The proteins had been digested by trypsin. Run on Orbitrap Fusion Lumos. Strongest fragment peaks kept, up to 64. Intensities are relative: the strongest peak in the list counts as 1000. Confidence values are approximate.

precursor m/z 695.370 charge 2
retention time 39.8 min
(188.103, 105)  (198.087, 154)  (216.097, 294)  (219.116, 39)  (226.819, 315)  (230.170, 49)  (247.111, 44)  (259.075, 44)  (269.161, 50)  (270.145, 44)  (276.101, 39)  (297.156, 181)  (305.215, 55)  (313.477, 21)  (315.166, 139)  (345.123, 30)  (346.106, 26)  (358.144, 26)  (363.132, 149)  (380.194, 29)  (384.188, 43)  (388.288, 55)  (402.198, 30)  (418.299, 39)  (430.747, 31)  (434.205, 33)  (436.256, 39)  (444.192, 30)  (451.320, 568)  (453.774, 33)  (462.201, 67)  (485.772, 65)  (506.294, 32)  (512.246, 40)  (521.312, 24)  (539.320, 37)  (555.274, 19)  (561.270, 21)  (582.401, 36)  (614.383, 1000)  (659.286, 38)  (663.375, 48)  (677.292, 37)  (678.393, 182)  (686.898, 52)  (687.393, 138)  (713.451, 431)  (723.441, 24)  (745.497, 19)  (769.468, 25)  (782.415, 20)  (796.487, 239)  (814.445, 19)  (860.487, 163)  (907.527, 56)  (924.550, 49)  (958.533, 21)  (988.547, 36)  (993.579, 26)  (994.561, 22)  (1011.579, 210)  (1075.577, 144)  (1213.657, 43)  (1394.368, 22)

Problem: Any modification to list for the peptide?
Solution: Yes, this peptide has oxidation on M6 and a TMTpro tag on K9.

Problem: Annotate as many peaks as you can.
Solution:
451.320	y1
614.383	y2
713.451	y3
860.487	y4
430.747	y4++
988.547	y5
1075.577	y6
216.097	b2
315.166	b3
402.198	b4
677.292	b6
796.487	y4-CH4SO
924.550	y5-CH4SO
1011.579	y6-CH4SO
198.087	b2-H2O
297.156	b3-H2O
384.188	b4-H2O
512.246	b5-H2O
659.286	b6-H2O
188.103	a2
663.375	precursor-CH4SO++
219.116	int(M(ox)V-CO)
247.111	int(M(ox)V)
276.101	int(QM(ox))
345.123	int(SQM(ox)-H2O)
363.132	int(SQM(ox))
462.201	int(VSQM(ox))
305.215	whole tag

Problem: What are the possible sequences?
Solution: NTVSQM(ox)VYK(tmtpro) 0.99

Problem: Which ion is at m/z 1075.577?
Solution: The ion y6 accounts for m/z 1075.577: the last 6 residues (SQMVYK), charge 1+.

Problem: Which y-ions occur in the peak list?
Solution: y1, y2, y3, y4, y5 and y6.

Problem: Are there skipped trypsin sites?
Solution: None were missed.